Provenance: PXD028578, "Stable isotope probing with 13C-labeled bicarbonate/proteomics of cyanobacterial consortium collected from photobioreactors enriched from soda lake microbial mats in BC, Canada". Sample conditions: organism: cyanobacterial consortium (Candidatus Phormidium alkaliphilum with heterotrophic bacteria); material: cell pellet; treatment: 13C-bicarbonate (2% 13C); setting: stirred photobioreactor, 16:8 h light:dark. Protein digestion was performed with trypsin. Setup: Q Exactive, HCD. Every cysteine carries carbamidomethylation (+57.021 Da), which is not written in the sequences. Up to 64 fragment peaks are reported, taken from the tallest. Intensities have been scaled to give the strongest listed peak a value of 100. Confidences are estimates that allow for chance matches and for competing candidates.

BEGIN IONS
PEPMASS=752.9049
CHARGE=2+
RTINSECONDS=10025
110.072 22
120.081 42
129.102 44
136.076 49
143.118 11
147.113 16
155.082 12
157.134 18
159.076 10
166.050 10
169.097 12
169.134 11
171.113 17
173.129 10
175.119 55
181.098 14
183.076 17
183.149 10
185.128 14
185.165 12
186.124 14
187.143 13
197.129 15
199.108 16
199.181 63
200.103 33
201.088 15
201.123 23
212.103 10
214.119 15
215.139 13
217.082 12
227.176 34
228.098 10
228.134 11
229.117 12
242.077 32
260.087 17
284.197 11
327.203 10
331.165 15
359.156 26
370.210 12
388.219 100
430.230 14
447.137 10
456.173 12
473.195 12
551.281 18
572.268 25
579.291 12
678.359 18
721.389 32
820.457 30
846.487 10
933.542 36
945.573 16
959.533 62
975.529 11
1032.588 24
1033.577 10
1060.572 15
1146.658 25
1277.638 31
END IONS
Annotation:
  147.113 y1 +K
  388.219 y4 +PGS
  551.281 y5 +Y
  721.389 y7 +GL
  820.457 y8 +V
  933.542 y9 +I
  1146.658 y11 +NV
  260.087 b3 +DSG
  359.156 b4 +V
  473.195 b5 +N
  572.268 b6 +V
  129.102 y1-H2O
  370.210 y4-H2O
  242.077 b3-H2O
  456.173 b5-NH3
  327.203 int(NVI)
  136.076 immonium Y
Candidate sequences:
1) DSGVNVIVGLYPGSK 0.99
Precursor error: +1.3 ppm; Matched intensity: 36%; Order taken from the database: D1-G3, G9-L10, P12-S14